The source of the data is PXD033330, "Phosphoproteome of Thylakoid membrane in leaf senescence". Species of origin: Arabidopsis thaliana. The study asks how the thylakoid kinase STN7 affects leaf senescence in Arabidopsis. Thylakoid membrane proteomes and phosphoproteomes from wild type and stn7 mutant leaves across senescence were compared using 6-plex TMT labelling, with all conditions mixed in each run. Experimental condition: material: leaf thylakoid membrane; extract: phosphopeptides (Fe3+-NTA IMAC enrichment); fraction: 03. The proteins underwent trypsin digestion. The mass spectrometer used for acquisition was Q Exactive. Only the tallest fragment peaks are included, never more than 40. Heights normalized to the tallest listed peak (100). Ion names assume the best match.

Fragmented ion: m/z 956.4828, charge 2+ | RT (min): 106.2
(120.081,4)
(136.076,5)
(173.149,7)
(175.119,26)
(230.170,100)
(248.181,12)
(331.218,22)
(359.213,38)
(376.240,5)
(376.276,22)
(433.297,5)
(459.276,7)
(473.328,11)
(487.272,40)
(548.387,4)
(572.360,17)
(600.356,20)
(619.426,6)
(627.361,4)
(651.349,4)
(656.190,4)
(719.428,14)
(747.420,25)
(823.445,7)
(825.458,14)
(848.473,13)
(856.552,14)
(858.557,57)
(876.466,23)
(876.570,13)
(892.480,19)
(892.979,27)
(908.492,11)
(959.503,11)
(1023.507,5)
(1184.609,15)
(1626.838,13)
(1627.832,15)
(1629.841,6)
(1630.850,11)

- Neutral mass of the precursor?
  Multiplying (m/z − 1.00728) by 2 gives a neutral mass of 1910.951 Da.

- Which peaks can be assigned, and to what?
  whole tag at 230.170 | b2 at 487.272 | b1 at 359.213 | y1 at 175.119 | b4 at 747.420 | b5 at 876.466 | a1 at 331.218 | b3 at 600.356 | a3 at 572.360 | y9-CH4SO at 825.458 | a4 at 719.428 | a5 at 848.473 | b6-CH4SO at 959.503 | a2 at 459.276 | b6 at 1023.507 | imm F at 120.081 | y7-CH4SO at 627.361

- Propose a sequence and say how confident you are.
  (tmt)-EQIFEM(ox)PTGGAAIM(ox)R
Conf.: confident, 99%

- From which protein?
  Photosystem I reaction center subunit II-1, chloroplastic (psaD1, Q9S7H1), residues 107 to 121 (not unique: other genes encoding it, 2).

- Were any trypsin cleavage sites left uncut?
  There are none.